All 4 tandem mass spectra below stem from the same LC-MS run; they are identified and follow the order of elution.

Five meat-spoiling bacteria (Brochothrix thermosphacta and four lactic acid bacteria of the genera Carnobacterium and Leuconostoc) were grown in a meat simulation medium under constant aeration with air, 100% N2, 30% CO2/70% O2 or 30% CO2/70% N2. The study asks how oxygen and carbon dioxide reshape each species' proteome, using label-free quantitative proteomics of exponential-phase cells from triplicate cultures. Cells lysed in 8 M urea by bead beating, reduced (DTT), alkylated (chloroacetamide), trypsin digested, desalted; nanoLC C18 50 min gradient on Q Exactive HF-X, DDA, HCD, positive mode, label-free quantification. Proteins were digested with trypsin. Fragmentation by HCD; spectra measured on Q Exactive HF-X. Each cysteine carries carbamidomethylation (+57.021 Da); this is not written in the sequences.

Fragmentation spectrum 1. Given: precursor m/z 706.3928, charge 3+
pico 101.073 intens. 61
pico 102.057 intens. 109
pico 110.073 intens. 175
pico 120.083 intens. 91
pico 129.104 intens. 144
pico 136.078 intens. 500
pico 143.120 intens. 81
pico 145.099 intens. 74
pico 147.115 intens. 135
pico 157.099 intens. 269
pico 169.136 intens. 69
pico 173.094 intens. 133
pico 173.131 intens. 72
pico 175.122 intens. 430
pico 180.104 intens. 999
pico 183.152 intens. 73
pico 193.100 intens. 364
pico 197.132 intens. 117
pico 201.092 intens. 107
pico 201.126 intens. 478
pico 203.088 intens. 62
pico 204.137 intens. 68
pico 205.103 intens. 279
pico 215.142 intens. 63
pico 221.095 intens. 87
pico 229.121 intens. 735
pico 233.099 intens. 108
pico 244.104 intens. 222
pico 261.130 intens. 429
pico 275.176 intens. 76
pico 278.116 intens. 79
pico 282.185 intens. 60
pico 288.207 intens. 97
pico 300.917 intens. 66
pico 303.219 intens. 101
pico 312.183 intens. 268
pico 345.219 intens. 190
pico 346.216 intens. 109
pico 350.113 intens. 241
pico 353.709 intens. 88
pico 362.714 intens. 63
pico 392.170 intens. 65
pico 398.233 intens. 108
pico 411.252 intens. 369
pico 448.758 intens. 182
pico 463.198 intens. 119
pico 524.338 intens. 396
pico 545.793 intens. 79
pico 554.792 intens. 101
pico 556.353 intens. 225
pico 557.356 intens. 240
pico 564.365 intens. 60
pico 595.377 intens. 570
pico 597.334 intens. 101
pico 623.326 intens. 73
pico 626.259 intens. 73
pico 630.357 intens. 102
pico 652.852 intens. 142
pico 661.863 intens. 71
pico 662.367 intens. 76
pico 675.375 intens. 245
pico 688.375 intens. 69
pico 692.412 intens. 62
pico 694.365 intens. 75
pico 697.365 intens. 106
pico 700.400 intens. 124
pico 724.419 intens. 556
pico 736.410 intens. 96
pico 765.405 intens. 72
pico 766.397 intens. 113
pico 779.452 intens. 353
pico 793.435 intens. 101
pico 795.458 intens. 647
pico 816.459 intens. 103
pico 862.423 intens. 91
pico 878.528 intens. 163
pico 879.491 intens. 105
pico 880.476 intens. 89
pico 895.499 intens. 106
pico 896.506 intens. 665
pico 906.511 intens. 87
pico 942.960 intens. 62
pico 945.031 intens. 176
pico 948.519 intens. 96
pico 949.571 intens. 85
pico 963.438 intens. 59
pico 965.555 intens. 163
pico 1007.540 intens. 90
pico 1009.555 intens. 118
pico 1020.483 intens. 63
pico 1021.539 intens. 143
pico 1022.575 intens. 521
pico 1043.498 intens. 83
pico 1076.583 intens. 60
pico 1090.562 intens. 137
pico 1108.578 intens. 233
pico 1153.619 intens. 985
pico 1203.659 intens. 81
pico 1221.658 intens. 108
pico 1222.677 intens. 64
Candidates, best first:
1. VEVGTHLGLDSLTAEALVHR (secure)
Calculated monoisotopic mass: 2116.1277 Da
Mass error: +13.6 ppm
Matched intensity: 49%
Protein match: Alpha-glycerophosphate oxidase (RAK27_15370, A0AAW9JXK7)
Position in protein: 433-452
Order not shown by the fragments: G4-T5
Ions assigned:
  102.057 imm(E)
  110.073 imm(H)
  129.104 internal VG-CO
  145.099 internal TA-CO
  157.099 internal VG
  173.094 internal TA
  175.122 y1
  197.132 internal LT-H2O
  201.092 internal AE
  201.126 a2
  215.142 internal LT
  229.121 b2
  312.183 y2
  353.709 y6-H2O²⁺
  362.714 y6²⁺
  398.233 y7²⁺
  411.252 y3
  448.758 y8²⁺
  524.338 y4
  545.793 b11-H2O²⁺
  554.792 b11²⁺
  595.377 y5
  597.334 y17³⁺
  623.326 b6
  630.357 y18³⁺
  652.852 b13-H2O²⁺
  661.863 b13²⁺
  662.367 b13²⁺ iso1
  688.375 b14-H2O²⁺
  724.419 y6
  736.410 b7
  793.435 b8
  795.458 y7
  816.459 y15²⁺
  895.499 y17²⁺
  896.506 y8
  906.511 b9
  945.031 y18²⁺
  1009.555 y19²⁺
  1021.539 b10
  1090.562 b11-H2O
  1108.578 b11
  1203.659 b12-H2O
  1221.658 b12

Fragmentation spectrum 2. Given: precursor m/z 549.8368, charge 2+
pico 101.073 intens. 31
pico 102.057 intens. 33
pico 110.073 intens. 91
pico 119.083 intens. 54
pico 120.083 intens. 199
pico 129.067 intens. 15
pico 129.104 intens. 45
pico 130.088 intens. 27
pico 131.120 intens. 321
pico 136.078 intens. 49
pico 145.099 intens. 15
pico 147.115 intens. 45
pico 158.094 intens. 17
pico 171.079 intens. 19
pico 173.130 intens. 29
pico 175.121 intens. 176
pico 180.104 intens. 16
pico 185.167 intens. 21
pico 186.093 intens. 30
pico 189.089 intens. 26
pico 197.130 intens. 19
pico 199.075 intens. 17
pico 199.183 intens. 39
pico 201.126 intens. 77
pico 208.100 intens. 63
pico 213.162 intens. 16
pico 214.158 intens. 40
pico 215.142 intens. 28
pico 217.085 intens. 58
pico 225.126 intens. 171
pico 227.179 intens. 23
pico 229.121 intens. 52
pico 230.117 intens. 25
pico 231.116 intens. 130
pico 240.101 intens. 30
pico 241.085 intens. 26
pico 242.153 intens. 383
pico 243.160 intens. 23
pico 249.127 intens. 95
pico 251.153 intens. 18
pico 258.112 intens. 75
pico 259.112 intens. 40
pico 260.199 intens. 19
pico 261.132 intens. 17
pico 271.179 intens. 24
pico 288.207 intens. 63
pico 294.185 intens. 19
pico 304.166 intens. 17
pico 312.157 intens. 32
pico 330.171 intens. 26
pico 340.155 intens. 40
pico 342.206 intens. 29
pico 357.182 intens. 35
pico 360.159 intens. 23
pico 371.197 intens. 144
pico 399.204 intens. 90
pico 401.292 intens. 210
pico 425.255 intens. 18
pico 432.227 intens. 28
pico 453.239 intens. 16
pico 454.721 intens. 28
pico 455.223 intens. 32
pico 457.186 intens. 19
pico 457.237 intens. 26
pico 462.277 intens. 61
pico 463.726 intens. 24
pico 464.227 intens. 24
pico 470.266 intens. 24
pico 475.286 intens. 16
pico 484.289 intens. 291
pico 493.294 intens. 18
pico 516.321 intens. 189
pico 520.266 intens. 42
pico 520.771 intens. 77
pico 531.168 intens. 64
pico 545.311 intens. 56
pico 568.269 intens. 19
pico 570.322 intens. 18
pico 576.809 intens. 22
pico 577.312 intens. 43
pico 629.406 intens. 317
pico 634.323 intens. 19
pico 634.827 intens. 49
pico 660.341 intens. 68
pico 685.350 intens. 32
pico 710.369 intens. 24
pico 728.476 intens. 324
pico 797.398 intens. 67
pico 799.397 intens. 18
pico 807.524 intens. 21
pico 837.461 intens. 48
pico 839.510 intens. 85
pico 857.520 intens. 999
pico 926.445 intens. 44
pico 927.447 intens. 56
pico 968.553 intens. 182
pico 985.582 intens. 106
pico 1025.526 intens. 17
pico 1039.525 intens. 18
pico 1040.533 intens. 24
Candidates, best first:
1. IQEVLDIIR (secure)
Calculated monoisotopic mass: 1097.6445 Da
Mass error: +13.3 ppm
Matched intensity: 60%
Protein match: Cyclic-di-AMP receptor (RAK27_12025, A0AAW9K7J5)
Position in protein: 53-61
Order not shown by the fragments: none
Ions assigned:
  101.073 imm(Q)
  102.057 imm(E)
  158.094 y1-NH3
  175.121 y1
  185.167 internal VL-CO
  199.183 internal II-CO
  201.126 internal EV-CO
  213.162 internal VL
  214.158 a2
  225.126 b2-NH3
  227.179 internal II
  229.121 internal EV
  230.117 internal QE-CO
  240.101 internal QE-H2O
  242.153 b2
  258.112 internal QE
  271.179 y2-NH3
  288.207 y2
  342.206 internal EVL
  357.182 internal QEV
  371.197 b3
  401.292 y3
  453.239 b4-NH3
  457.237 internal EVLD
  470.266 b4
  484.289 y8-H2O²⁺
  493.294 y8²⁺
  516.321 y4
  629.406 y5
  728.476 y6
  839.510 y7-H2O
  857.520 y7
  968.553 y8-NH3
  985.582 y8
Apparently also in the isolation window: EFTDILEHDLQER, 3+, precursor 548.94. Ions: y2 304.166, y3 432.227, y4 545.311, y5 660.341, y6 797.398, y7 926.445, y8 1039.525

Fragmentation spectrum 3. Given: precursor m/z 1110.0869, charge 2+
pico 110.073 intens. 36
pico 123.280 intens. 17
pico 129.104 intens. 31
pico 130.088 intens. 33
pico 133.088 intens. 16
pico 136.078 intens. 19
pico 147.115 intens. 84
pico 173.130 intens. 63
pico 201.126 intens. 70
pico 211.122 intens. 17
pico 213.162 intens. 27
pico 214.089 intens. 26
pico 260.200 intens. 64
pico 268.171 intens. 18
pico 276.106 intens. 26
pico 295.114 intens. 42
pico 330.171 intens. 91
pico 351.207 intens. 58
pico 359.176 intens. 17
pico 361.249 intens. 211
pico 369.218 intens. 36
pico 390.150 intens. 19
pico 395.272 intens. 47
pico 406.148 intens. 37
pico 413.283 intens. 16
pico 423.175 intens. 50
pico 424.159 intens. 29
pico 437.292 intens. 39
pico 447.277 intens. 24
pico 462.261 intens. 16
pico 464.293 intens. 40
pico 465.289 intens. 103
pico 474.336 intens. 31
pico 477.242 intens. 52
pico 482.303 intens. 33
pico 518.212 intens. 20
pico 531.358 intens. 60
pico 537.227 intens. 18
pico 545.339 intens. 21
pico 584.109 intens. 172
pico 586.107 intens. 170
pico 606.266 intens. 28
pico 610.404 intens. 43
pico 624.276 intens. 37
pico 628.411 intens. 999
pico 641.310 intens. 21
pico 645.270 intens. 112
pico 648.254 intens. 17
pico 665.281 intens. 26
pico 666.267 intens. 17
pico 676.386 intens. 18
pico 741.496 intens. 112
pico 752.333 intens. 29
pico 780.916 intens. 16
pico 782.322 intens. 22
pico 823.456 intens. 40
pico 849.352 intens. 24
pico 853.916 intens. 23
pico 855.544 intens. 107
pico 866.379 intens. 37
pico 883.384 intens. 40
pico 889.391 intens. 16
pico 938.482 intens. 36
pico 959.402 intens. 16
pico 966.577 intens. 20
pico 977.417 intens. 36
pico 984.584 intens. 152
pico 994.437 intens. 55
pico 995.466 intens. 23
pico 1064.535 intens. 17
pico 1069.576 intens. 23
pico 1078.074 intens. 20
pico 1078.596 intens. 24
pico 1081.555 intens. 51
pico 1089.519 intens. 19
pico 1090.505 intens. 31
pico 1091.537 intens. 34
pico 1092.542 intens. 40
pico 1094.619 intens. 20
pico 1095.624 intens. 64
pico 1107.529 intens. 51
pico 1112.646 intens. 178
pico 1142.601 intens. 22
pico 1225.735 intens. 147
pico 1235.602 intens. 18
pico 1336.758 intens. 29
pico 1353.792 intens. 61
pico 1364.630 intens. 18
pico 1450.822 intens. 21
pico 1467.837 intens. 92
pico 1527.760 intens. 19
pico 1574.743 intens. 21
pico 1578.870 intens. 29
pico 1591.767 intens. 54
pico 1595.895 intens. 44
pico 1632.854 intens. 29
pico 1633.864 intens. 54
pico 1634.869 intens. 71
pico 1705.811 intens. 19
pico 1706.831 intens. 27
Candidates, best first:
1. SLEFM(ox)QNQLQENLPGLTIK (secure)
Calculated monoisotopic mass: 2218.1304 Da
Mass error: +13.0 ppm
Matched intensity: 67%
Protein match: Peptide ABC transporter substrate-binding protein (RAK27_15790, A0AAW9JWV7)
Position in protein: 416-434
Order not shown by the fragments: S1-L2
Ions assigned:
  129.104 y1-H2O
  130.088 y1-NH3
  147.115 y1
  173.130 a2
  201.126 b2
  260.200 y2
  268.171 internal LPG
  276.106 internal M(ox)Q
  295.114 internal FM(ox)
  330.171 b3
  361.249 y3
  369.218 internal PGLT
  390.150 internal M(ox)QN
  406.148 internal EFM(ox)-H2O
  423.175 internal FM(ox)Q
  424.159 internal EFM(ox)
  474.336 y4
  477.242 b4
  482.303 internal PGLTI
  518.212 internal M(ox)QNQ
  531.358 y5
  606.266 b5-H2O
  610.404 y6-H2O
  624.276 b5
  628.411 y6
  741.496 y7
  752.333 b6
  849.352 b7-NH3
  855.544 y8
  866.379 b7
  966.577 y9-H2O
  977.417 b8-NH3
  984.584 y9
  994.437 b8
  1089.519 b9-H2O
  1090.505 b9-NH3
  1095.624 y10-NH3
  1107.529 b9
  1112.646 y10
  1225.735 y11
  1336.758 y12-NH3
  1353.792 y12
  1364.630 b11
  1450.822 y13-NH3
  1467.837 y13
  1527.760 b13-CH4SO
  1574.743 b13-NH3
  1578.870 y14-NH3
  1591.767 b13
  1595.895 y14

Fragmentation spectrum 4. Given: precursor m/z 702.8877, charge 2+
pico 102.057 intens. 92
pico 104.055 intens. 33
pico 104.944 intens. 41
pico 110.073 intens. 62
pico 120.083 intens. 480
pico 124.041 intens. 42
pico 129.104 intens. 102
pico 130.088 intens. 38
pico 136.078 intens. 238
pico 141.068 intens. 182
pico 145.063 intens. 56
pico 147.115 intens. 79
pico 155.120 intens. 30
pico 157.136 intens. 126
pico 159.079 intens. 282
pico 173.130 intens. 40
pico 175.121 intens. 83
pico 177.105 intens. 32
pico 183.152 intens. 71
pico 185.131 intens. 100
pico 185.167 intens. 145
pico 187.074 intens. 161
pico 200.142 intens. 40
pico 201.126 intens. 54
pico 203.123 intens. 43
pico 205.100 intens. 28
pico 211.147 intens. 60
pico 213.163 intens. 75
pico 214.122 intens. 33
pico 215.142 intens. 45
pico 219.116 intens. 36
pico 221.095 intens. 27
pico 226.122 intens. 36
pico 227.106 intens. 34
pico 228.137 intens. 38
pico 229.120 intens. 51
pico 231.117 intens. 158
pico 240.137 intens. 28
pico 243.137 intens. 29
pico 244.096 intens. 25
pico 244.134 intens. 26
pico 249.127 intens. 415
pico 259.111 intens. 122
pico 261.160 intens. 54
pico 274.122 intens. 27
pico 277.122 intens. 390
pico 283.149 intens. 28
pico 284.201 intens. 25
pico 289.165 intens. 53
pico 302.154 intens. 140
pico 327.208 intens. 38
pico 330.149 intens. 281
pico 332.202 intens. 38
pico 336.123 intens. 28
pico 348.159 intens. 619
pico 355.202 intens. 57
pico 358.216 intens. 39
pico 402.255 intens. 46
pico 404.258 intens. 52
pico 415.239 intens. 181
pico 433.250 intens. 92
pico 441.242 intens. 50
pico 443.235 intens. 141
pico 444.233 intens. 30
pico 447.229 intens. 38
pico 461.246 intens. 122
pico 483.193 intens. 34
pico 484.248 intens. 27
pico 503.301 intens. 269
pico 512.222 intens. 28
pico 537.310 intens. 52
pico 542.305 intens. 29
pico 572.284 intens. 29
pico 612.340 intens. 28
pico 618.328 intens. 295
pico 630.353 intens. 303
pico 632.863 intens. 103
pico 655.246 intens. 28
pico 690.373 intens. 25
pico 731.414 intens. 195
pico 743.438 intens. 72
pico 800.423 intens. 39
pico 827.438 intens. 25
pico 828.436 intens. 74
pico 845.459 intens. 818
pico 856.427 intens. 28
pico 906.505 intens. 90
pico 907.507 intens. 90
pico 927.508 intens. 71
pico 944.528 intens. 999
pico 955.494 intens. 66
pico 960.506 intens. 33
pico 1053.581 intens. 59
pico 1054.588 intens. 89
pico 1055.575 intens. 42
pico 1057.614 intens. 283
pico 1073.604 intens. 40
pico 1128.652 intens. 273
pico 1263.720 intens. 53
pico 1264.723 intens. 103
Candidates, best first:
1. EFAIVNLDTLNR (secure)
Calculated monoisotopic mass: 1403.7409 Da
Mass error: +14.2 ppm
Matched intensity: 63%
Protein match: Large ribosomal subunit protein uL15 (rplO, A0AAW9K873)
Position in protein: 73-84
Order not shown by the fragments: E1-F2
Ions assigned:
  102.057 a1
  120.083 imm(F)
  157.136 internal AI-CO
  175.121 y1
  185.131 internal AI
  185.167 internal IV-CO
  200.142 internal NL-CO
  201.126 internal LD-CO
  213.163 internal IV
  214.122 internal VN
  215.142 internal TL
  219.116 internal FA
  228.137 internal NL
  229.120 internal LD
  249.127 a2
  259.111 b2-H2O
  277.122 b2
  284.201 internal AIV
  289.165 y2
  327.208 internal IVN
  330.149 b3-H2O
  332.202 internal FAI
  348.159 b3
  402.255 y3
  433.250 a4
  443.235 b4-H2O
  461.246 b4
  503.301 y4
  542.305 b5-H2O
  618.328 y5
  731.414 y6
  828.436 y7-NH3
  845.459 y7
  927.508 y8-NH3
  944.528 y8
  1057.614 y9
  1128.652 y10